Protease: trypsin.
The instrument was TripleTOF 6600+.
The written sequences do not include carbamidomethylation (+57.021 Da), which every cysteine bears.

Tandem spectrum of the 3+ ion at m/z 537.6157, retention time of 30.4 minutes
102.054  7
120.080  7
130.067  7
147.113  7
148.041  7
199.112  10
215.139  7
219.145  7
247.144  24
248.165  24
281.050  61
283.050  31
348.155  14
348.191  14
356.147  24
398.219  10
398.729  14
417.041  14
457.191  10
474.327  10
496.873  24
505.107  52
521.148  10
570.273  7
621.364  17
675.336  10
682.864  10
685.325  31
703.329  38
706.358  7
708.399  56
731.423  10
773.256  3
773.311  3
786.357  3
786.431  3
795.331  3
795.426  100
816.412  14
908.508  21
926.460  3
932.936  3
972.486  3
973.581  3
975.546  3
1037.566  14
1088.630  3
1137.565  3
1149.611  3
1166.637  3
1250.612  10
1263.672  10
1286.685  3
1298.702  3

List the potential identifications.
VFTPEEISSM[Oxidation]ILTK, 99%

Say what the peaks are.
* 147.113 = y1
* 248.165 = y2
* 474.327 = y4
* 621.364 = y5
* 708.399 = y6
* 795.426 = y7
* 398.219 = y7^2
* 908.508 = y8
* 1037.566 = y9
* 1263.672 = y11
* 682.864 = y12^2
* 247.144 = b2
* 348.191 = b3
* 703.329 = b6
* 816.412 = b7
* 1250.612 = b11
* 685.325 = b6-H2O
* 972.486 = b9-H2O
* 219.145 = a2
* 675.336 = a6
* 215.139 = LT internal
* 356.147 = PEE internal
* 457.191 = TPEE internal
* 102.054 = Imm-E
* 120.080 = Imm-F

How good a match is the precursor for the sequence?
By calculation the m/z is 537.6164, which means an error of -1.3 ppm.